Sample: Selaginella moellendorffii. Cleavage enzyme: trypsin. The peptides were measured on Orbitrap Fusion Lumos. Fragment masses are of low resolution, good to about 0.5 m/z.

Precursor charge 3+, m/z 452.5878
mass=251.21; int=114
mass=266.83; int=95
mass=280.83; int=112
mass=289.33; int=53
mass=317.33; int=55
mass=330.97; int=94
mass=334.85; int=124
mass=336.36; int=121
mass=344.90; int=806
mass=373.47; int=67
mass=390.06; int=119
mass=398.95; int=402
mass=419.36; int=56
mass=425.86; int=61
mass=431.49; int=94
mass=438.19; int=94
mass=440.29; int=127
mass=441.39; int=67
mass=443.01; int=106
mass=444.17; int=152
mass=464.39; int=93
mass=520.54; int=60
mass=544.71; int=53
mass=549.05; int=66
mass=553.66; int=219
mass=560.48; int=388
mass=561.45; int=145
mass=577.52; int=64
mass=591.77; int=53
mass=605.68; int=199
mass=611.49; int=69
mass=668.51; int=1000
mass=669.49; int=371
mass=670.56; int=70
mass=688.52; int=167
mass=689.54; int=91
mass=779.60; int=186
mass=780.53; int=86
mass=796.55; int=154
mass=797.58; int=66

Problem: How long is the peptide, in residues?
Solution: Peptide length = 12 residues.

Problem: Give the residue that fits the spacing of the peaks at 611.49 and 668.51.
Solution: Gap 57.02: glycine (G), residue mass 57.02.

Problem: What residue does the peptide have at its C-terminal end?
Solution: K, lysine.

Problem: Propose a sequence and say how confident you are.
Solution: IHPVLQGM[Oxidation]FGLK [high]

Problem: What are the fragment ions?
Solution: 668.51 y6+; 344.90 b6++; 398.95 y7++; 560.48 b5+; 669.49 y6+ iso1; 553.66 y10++; 605.68 b11++; 688.52 b6+; 796.55 y7+; 561.45 b5+ iso1; 334.85 y6++; 251.21 b2+; 280.83 b5++; 464.39 y4+; 689.54 b6+ iso1; 611.49 y5+; 373.47 b7++; 549.05 b10++; 797.58 y7+ iso1; 520.54 b9++; 419.36 a4+; 317.33 y3+

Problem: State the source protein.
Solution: NmrA-like domain-containing protein (SELMODRAFT_159626, D8SZ88), residues 121 to 132.

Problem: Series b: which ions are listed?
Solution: b2, b5, b6, b7, b9, b10 and b11.